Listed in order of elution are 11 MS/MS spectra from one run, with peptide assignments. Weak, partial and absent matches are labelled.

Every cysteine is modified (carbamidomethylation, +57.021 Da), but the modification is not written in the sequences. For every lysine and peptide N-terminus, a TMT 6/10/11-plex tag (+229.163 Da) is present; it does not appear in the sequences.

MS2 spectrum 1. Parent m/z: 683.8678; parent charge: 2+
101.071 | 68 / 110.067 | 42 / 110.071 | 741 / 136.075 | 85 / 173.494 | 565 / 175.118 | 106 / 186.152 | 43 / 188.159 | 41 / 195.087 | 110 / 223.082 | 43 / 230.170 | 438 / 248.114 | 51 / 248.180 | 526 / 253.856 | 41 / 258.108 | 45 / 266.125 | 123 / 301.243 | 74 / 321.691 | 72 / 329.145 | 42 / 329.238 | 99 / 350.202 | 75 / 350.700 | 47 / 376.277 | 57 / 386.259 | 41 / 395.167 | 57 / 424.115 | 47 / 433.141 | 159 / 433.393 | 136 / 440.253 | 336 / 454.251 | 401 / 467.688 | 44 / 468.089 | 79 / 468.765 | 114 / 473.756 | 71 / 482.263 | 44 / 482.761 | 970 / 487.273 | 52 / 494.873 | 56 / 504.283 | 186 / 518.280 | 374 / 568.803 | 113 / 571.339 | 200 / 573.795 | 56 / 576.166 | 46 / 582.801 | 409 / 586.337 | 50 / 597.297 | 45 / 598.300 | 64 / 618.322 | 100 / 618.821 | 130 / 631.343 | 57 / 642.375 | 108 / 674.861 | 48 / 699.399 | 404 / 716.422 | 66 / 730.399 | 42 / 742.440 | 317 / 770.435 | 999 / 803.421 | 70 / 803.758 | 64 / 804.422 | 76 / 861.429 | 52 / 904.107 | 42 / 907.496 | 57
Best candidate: VGGQAGAHGAEAL
Probability correct: 0.99
Monoisotopic mass: 1365.7204 Da
Precursor error: +0.5 ppm
Ions assigned:
- b7+, 770.435
- b9++, 482.761
- immonium H, 110.071
- tag ion, 230.170
- b11++, 582.801
- b6+, 699.399
- b8++, 454.251
- b10++, 518.280
- a7+, 742.440
- b4+, 571.339
- b12++ M+1, 618.821
- internal GAH, 266.125
- internal HG, 195.087
- b5+, 642.375
- b12++, 618.322
- b1+, 329.238
- a1+, 301.243
- b9-H2O++, 473.756
- immonium Q, 101.071
- b8+, 907.496
- internal HGAE, 395.167
- b11-H2O++, 573.795
- precursor-H2O++, 674.861
- internal GAE, 258.108
- y6+, 597.297
- internal GAEA, 329.145
- b2+, 386.259

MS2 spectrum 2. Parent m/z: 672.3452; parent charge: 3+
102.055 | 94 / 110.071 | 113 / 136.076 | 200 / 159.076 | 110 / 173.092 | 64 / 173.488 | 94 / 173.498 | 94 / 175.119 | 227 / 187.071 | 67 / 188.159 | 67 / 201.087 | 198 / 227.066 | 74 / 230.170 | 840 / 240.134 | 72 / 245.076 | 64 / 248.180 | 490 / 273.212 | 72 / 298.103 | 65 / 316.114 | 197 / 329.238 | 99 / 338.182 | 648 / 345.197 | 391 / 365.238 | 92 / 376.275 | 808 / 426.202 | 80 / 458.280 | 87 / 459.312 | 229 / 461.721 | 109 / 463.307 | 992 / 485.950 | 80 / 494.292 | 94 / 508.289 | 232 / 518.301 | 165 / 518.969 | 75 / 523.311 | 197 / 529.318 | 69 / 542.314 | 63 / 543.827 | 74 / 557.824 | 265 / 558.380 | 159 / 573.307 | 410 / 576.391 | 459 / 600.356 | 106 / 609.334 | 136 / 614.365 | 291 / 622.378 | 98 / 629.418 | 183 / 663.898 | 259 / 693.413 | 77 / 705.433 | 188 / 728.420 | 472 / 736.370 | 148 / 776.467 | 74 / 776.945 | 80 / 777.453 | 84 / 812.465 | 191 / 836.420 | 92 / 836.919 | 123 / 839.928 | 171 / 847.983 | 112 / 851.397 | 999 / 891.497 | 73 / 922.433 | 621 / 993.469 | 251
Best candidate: VEDYDAAEDAELSK via the M+2 peak
Probability correct: 0.99
Monoisotopic mass: 2011.9992 Da
Ions assigned:
- b5+, 851.397
- y2+, 463.307
- tag ion, 230.170
- y1+, 376.275
- b6+, 922.433
- y3+, 576.391
- b3+, 573.307
- b7+, 993.469
- immonium Y, 136.076
- internal AE, 201.087
- internal AED, 316.114
- y4+, 705.433
- y3-H2O+, 558.380
- b4+, 736.370
- internal DA-CO, 159.076
- b1+, 329.238
- immonium E, 102.055
- b2+, 458.280
- y5+, 776.467
- internal ED-H2O, 227.066
- y6+, 891.497
- internal DA, 187.071
- internal AED-H2O, 298.103
- internal ED, 245.076
- internal AE-CO, 173.092

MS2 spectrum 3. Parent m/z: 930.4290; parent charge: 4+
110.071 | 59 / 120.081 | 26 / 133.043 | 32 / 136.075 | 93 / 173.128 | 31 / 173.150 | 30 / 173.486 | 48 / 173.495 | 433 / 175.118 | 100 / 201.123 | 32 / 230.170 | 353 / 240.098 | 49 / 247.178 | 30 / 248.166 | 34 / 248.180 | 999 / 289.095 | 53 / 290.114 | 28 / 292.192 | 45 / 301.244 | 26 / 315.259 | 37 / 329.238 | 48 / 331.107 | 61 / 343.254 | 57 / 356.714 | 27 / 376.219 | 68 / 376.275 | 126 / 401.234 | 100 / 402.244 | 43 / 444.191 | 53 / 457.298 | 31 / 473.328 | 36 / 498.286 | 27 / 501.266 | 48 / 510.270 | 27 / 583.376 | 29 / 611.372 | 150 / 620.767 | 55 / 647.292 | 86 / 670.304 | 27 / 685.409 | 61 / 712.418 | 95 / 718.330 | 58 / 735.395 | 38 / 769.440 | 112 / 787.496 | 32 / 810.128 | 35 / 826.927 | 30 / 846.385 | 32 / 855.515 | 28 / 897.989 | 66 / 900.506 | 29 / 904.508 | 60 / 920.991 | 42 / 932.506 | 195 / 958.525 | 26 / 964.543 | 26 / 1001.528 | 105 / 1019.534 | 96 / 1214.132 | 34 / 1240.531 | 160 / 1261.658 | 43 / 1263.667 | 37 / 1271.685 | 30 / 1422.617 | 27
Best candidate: GNPITGYSIELCQGESEQWVPCHQAPGGTCR via the M+1 peak
Probability correct: 0.60
Lower-ranked matches: GNPITGYSIELCQ[Deamidated]GESEQWVPCHQAPGGTCR 0.15; GNPITGYSIELCQGESEQ[Deamidated]WVPCHQAPGGTCR 0.15
Ions assigned under the best match:
- tag ion, 230.170
- b7+, 932.506
- y11+, 1240.531
- b4+, 611.372
- b6+, 769.440
- b8-H2O+, 1001.528
- y1+, 175.118
- b2+, 401.234
- b8+, 1019.534
- b5+, 712.418
- immonium Y, 136.075
- y6+, 647.292
- a7+, 904.508
- immonium H, 110.071
- y7+, 718.330
- y11++, 620.767
- internal EQW, 444.191
- b10+, 1261.658
- immonium C(cam), 133.043
- y8+, 846.385
- a4+, 583.376
- b3+, 498.286
- y12++, 670.304

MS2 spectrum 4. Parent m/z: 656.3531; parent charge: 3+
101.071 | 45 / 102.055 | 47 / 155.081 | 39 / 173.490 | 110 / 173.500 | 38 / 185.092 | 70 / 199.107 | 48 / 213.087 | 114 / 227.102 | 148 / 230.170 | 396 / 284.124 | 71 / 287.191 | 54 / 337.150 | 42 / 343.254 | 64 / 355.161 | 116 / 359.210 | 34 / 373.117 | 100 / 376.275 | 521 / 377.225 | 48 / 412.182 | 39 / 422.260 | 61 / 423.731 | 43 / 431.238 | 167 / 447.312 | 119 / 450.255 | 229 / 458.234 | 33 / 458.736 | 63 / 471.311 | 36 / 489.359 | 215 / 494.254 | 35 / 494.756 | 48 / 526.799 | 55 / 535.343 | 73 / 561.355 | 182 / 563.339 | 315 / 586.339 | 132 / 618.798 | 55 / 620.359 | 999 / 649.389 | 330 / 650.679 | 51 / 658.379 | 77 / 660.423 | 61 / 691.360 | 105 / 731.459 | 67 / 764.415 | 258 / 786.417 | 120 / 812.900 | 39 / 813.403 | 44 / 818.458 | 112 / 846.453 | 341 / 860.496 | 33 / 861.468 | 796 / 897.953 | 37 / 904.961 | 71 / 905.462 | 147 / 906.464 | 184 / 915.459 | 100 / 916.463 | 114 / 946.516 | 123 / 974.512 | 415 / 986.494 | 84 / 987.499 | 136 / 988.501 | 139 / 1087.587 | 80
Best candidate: LQDAEEAVEAVNAK with a sodium ion in place of a proton (+21.982 Da) (unlocalised)
Probability correct: 0.90
Ions assigned:
- y1+, 376.275
- tag ion, 230.170
- y3+, 561.355
- b3+, 586.339
- b5+, 786.417
- y2+, 447.312
- b6+ M+1, 916.463
- y11++, 691.360
- b6+, 915.459
- b7+, 986.494
- y5+, 731.459
- b1+, 343.254
- y4+, 660.423
- y8++, 526.799
- precursor-NH3+++, 650.679
- immonium E, 102.055
- immonium Q, 101.071
- y13++ M+1, 813.403
- y13++, 812.900
- b2+, 471.311

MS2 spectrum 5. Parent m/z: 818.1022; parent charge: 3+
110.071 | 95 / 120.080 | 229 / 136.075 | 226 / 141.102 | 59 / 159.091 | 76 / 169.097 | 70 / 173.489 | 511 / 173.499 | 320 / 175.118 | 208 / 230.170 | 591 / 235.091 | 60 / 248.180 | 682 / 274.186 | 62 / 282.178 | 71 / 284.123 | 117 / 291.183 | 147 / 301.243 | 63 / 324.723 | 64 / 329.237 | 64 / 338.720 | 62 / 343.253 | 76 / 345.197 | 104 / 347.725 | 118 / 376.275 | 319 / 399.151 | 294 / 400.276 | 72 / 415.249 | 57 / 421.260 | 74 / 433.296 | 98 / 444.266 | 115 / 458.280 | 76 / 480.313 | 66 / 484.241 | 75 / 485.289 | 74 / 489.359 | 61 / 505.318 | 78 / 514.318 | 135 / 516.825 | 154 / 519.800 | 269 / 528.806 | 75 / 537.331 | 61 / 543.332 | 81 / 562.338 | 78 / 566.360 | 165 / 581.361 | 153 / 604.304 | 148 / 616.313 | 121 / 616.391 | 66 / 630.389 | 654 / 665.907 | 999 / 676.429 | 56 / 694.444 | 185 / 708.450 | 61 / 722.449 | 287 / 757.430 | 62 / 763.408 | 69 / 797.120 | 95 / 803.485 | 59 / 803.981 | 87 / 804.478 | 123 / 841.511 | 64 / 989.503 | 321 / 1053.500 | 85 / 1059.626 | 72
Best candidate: LHTIFQSVELPETYQM[Oxidation]LR via the M+2 peak
Probability correct: 0.90
Lower-ranked matches: LHTIFQSVELP[Oxidation]ETYQMLR via the M+2 peak 0.10
Monoisotopic mass: 2449.2878 Da
Ions assigned under the best match:
- tag ion, 230.170
- y8-CH4SO+, 989.503
- b7-H2O++, 519.800
- immonium F, 120.080
- immonium Y, 136.075
- y1+, 175.118
- b4+, 694.444
- b3+, 581.361
- b3++, 291.183
- b4++, 347.725
- immonium H, 110.071
- y8+, 1053.500
- b1+, 343.253
- b7++, 528.806
- b5++, 421.260
- b6++, 485.289
- b3-H2O++, 282.178
- y6-CH4SO+, 763.408
- b2+, 480.313
- b5+, 841.511
- b4-H2O++, 338.720
- b4-H2O+, 676.429

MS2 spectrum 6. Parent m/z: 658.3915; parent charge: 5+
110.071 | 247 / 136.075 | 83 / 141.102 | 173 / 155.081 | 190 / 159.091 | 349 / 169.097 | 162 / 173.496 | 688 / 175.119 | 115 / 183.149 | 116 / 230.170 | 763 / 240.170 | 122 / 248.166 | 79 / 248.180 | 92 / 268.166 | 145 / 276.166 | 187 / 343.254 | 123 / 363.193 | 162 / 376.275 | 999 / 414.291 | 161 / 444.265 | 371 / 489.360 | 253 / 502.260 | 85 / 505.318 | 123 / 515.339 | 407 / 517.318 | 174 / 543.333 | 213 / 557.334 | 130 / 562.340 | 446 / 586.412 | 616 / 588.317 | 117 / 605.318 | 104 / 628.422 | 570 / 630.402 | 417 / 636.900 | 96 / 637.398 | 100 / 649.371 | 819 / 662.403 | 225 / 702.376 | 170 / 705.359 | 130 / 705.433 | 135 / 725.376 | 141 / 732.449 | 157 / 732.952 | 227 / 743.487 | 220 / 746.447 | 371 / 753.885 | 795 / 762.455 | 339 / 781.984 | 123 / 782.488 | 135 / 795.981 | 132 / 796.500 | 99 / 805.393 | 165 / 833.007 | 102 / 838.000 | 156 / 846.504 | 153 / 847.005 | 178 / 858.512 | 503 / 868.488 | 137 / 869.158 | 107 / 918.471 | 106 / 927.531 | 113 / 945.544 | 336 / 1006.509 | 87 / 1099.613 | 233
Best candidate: VDVPFIGRPIPAVTWHKDDVPLK via the M+1 peak
Probability correct: 0.99
Monoisotopic mass: 3285.9210 Da
Ions assigned:
- y1+, 376.275
- tag ion, 230.170
- y3+, 586.412
- a3+, 515.339
- b12++, 746.447
- b2+, 444.265
- immonium W, 159.091
- y2+, 489.360
- immonium H, 110.071
- b10++, 662.403
- b3+, 543.333
- b14++ M+1, 847.005
- b14-NH3++, 838.000
- b14++, 846.504
- internal PAV, 268.166
- internal HKDD, 725.376
- y8++, 705.433
- b13++, 795.981
- b8++, 557.334
- internal KDD, 588.317
- y7++ M+1, 637.398
- y7++, 636.900

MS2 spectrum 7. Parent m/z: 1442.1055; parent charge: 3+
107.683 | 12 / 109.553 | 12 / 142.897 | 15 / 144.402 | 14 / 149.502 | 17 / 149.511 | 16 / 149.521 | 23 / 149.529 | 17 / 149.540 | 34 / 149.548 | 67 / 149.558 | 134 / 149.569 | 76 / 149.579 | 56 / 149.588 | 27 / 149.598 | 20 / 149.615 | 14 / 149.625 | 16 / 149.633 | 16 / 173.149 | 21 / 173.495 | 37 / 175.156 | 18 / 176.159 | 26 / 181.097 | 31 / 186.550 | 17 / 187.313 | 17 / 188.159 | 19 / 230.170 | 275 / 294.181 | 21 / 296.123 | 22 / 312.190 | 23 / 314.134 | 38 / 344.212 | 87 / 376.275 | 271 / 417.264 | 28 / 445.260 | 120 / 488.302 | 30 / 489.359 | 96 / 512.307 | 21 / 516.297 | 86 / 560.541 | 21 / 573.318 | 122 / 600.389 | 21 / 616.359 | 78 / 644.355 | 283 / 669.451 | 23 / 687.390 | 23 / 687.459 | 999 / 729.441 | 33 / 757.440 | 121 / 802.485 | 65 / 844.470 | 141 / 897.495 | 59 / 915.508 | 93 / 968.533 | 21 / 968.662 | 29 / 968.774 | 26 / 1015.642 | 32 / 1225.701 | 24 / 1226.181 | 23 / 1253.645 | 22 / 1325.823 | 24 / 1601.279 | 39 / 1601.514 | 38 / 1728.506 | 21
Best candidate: NTAGAISAPSESTETIICKDEYEAPTIVLDPTIK via the M+2 peak
Probability correct: 0.90
Monoisotopic mass: 4321.2859 Da
Ions assigned:
- y4+, 687.459
- b5+, 644.355
- tag ion, 230.170
- y1+, 376.275
- b7+, 844.470
- b4+, 573.318
- b6+, 757.440
- b2+, 445.260
- y2+, 489.359
- b8+, 915.508
- b1+, 344.212
- b3+, 516.297
- a5+, 616.359
- y5+, 802.485
- b8-H2O+, 897.495
- internal PSE, 314.134
- a6+, 729.441
- a3+, 488.302
- a2+, 417.264
- y10+, 1325.823
- y4-H2O+, 669.451
- internal PTI, 312.190
- internal PSE-H2O, 296.123
- internal PTI-H2O, 294.181

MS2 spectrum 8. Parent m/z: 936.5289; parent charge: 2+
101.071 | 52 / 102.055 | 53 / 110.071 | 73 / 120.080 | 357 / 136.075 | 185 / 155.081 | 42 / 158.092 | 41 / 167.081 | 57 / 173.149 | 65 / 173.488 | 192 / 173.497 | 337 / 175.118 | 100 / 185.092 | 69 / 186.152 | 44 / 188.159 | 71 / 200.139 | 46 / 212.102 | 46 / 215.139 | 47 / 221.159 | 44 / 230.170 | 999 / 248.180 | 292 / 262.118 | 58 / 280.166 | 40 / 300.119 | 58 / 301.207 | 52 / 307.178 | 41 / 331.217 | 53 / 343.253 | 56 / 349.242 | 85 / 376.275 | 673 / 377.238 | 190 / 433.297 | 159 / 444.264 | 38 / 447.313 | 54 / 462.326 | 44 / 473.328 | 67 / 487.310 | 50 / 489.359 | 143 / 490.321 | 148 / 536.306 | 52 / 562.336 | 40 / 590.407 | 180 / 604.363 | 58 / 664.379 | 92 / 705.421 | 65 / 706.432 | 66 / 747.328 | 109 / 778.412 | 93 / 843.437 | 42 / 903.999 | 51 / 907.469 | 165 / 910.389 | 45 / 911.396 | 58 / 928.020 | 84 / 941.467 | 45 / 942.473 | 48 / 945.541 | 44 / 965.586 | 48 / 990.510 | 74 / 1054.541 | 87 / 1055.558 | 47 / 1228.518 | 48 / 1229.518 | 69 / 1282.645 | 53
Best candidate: FLNTSDFLDTIK
Probability correct: 0.99
Monoisotopic mass: 1871.0446 Da
Precursor error: -0.7 ppm
Ions assigned:
- tag ion, 230.170
- y1+, 376.275
- immonium F, 120.080
- b1+, 377.238
- y3+, 590.407
- b6+, 907.469
- b2+, 490.321
- y2+, 489.359
- b7+, 1054.541
- a1+, 349.242
- precursor-NH3++, 928.020
- b3+, 604.363
- b9+, 1282.645
- y6+, 965.586
- a2+, 462.326

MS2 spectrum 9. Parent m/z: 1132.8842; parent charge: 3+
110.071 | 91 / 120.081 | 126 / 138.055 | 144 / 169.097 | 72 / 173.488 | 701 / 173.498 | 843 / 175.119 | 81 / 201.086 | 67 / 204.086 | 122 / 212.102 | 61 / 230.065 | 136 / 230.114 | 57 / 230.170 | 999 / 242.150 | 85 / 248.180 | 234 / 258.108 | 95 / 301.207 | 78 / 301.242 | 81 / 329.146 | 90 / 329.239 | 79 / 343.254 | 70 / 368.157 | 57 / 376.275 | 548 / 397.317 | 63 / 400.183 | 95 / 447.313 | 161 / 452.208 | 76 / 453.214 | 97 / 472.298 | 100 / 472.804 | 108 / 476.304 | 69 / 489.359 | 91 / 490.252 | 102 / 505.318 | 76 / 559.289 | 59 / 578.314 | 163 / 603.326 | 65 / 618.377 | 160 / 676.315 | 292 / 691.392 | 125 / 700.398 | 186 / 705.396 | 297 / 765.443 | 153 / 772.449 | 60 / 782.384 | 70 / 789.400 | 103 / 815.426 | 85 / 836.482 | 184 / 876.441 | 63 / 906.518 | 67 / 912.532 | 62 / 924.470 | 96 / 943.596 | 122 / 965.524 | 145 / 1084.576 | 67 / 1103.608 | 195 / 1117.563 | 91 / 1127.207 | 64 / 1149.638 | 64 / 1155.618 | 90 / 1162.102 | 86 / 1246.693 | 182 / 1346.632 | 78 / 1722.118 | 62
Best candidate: MEADLSQLQTEVEEAVQECRN[Deamidated]AEEK via the M+1 peak
Probability correct: 0.80
Lower-ranked matches: MEADLSQLQTEVEEAVQ[Deamidated]ECRNAEEK via the M+1 peak 0.05
Ions assigned under the best match:
- tag ion, 230.170
- y1+, 376.275
- y4+, 705.396
- b4+, 676.315
- b5+, 789.400
- b2+, 490.252
- y2+, 505.318
- y11++, 782.384

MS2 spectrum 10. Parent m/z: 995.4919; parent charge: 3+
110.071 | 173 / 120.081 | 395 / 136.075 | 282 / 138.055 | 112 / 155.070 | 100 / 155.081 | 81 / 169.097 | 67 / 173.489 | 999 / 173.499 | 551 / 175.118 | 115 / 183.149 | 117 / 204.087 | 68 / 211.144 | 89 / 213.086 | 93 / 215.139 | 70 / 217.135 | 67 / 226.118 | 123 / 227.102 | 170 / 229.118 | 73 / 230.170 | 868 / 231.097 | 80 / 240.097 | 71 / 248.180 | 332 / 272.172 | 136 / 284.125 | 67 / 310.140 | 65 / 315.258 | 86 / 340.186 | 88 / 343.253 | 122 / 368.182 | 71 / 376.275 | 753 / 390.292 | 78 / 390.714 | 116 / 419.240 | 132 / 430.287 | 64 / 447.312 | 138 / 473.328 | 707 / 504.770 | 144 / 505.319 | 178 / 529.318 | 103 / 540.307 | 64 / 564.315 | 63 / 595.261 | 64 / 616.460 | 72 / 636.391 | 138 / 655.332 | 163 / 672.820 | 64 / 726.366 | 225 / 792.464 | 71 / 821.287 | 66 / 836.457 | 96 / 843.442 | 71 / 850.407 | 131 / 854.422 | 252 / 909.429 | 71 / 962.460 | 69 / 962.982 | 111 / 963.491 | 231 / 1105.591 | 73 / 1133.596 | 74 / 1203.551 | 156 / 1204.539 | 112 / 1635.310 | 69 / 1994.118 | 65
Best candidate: FYDAQFSDLYVGTNGIISTQDFPR via the M+1 peak
Probability correct: 0.55
Lower-ranked matches: FYDAQFSDLYVGTN[Deamidated]GIISTQDFPR 0.35
Ions assigned under the best match:
- tag ion, 230.170
- immonium F, 120.081
- immonium Y, 136.075
- b5+, 854.422
- y8+, 963.491
- b4+, 726.366
- b3+, 655.332
- b8+, 1203.551
- y2+, 272.172
- y3+, 419.240
- y7+, 850.407
- y1+, 175.118
- y10+, 1133.596
- b2+, 540.307

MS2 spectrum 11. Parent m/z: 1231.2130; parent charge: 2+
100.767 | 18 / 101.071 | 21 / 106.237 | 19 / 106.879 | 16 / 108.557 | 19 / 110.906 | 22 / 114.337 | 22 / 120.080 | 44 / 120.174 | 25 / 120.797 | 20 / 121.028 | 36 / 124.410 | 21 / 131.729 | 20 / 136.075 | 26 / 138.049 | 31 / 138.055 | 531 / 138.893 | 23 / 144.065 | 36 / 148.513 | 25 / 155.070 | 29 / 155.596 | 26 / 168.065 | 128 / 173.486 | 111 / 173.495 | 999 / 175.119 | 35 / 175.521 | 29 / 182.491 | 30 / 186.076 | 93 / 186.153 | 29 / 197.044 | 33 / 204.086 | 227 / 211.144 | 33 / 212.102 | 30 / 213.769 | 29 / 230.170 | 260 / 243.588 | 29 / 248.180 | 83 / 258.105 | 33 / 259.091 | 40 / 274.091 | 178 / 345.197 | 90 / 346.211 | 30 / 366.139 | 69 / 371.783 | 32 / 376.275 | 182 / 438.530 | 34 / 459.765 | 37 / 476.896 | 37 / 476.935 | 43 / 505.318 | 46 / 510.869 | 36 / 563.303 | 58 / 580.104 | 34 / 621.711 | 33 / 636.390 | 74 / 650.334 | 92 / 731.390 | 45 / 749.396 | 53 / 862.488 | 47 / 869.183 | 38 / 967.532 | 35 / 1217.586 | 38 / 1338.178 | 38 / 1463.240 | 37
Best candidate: DFASVLTNASPLAVNLLEK via the M+1 peak
Probability correct: 0.85
Monoisotopic mass: 2459.4041 Da
Ions assigned:
- tag ion, 230.170
- y1+, 376.275
- b4+, 650.334
- b1+, 345.197
- b3+, 563.303
- b5+, 749.396
- b6+, 862.488
- y2+, 505.318
- b5-H2O+, 731.390
- immonium F, 120.080

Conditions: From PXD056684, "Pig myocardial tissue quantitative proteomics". Sample organism: Sus scrofa domesticus. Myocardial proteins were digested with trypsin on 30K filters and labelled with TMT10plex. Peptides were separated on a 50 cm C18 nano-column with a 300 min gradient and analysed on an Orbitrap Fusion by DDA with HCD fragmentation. Experimental condition: strain: Large White; material: myocardial tissue. Cleavage enzyme: trypsin. Instrument: Orbitrap Fusion, HCD.